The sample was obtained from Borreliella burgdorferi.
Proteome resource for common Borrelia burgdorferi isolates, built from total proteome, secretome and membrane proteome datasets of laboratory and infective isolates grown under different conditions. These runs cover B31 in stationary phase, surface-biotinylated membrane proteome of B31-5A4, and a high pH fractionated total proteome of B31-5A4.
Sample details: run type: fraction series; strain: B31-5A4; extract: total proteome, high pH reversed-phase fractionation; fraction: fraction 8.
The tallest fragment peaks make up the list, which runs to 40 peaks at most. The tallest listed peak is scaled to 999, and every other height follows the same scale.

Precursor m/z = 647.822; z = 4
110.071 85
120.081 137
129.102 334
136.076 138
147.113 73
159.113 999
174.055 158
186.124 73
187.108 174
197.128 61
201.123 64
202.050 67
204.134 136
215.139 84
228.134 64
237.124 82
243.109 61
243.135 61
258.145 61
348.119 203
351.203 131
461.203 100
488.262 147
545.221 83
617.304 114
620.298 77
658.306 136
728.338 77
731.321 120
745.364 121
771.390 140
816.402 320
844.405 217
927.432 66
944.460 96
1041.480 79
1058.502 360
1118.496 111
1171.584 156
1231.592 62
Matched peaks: y1 +K at 147.113, y2 +G at 204.134, y3 +F at 351.203, y4 +H at 488.262, y5 +E at 617.304, y6 +Q at 745.364, y7 +A at 816.402, y8 +Q at 944.460, y9 +N at 1058.502, y10 +L at 1171.584, y20+++ at 771.390, y1-H2O at 129.102, y2-H2O at 186.124, y2-NH3 at 187.108, y6-NH3 at 728.338, y8-NH3 at 927.432, y9-NH3 at 1041.480, int. EL-CO at 215.139, int. LN at 228.134, int. NQ at 243.109, int. EL at 243.135, int. KE at 258.145, Imm-H at 110.071, Imm-F at 120.081
Peptide: (+42.01)-SM(+15.99)GGKEDLIWELLNQAQEHFGK
Chance of being right: 45%
Other possibilities: (+42.01)-SMGGKEDLIW(+15.99)ELLNQAQEHFGK (45%)
Measured neutral mass: 2587.259 Da